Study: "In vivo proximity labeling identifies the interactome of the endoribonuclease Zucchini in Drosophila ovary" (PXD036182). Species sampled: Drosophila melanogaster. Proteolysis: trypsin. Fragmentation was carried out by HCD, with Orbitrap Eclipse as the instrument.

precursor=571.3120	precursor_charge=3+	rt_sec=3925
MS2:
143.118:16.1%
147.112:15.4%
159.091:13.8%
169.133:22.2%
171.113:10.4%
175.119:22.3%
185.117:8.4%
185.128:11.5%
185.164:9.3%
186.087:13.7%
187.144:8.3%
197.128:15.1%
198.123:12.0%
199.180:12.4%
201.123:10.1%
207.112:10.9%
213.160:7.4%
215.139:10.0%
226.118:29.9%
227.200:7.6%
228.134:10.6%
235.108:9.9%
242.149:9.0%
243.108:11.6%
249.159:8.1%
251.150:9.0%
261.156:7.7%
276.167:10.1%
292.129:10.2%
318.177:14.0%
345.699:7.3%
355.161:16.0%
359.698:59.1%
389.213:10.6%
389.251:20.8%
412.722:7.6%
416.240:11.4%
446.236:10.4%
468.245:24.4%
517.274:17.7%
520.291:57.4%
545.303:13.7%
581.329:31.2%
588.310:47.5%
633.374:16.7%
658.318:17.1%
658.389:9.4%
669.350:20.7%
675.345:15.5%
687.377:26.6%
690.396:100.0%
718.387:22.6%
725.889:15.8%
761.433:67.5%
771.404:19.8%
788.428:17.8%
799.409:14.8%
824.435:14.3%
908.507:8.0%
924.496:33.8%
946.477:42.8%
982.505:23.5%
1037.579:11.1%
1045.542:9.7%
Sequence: INYQGVLYAGLMLTR, confident, 99%
Modifications: none; Molecular formula: C78H126N20O21S; Monoisotopic mass: 1710.9127 Da; Precursor error: +0.9 ppm; Precursor neutral mass: 1710.914 Da
Peaks accounted for: y1 (175.119) | b2 (228.134) | AGL internal (242.149) | y2 (276.167) | YAG internal (292.129) | y6^2 (345.699) | y3 (389.251) | y4 (520.291) | y5 (633.374) | b6-NH3 (658.318) | b6 (675.345) | y6 (690.396) | y7 (761.433) | b7-NH3 (771.404) | b7 (788.428) | y8 (924.496) | y9 (1037.579)